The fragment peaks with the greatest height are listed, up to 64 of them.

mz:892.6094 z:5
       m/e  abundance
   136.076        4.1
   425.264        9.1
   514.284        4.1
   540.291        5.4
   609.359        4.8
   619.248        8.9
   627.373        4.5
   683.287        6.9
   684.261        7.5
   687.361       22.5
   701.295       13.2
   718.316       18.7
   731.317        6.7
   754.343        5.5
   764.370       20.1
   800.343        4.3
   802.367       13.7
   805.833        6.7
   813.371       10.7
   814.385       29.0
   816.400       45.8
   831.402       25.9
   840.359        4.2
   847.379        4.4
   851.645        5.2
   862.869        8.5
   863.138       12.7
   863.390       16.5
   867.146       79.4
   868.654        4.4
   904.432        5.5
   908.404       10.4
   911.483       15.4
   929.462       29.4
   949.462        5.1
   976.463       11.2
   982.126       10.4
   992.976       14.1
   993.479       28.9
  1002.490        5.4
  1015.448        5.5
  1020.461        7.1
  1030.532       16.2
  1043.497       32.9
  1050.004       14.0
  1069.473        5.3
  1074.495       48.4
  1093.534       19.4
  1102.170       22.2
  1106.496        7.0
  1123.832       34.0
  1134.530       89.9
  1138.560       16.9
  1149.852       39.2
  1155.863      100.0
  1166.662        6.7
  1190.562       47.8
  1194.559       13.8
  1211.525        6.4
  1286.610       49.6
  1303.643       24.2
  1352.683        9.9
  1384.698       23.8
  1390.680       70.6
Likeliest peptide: TGNQW(diox)VIYPM(ox)YDYAHGQSDSIENITHSIC(cam)TLEFDLHR
Confidence: long shot, 35%
Close rivals: none
Observed mass: 4458.011 Da
Fragment assignments:
1155.863,y_29+++
1390.680,y_11
1286.610,y_22++
1074.495,y_27+++
1190.562,y_9
816.400,y_6
814.385,b_7-NH3
993.479,y_16++ 13C
831.402,b_7
1303.643,y_10
687.361,y_5
764.370,y_12++
718.316,b_6
1030.532,y_8
911.483,y_7-H2O
992.976,y_16++
701.295,b_6-NH3
976.463,b_8-H2O
425.264,y_3
619.248,b_5
540.291,y_4
136.076,imm. Y

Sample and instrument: Species listed for the study: Homo sapiens and Toxoplasma gondii RH. Conditions of this sample: strain: RH AP2XII-1 mAID / AP2XI-2 mAID; material: infected human foreskin fibroblast cells; genotype: AP2XII-1 and AP2XI-2 conditional double knockdown (auxin-inducible degron); treatment: indole-3-acetic acid (AP2 depletion); time: 48 h; medium: DMEM with 10% fetal bovine serum. Proteolysis: trypsin. Tandem mass spectra were obtained on Q Exactive HF.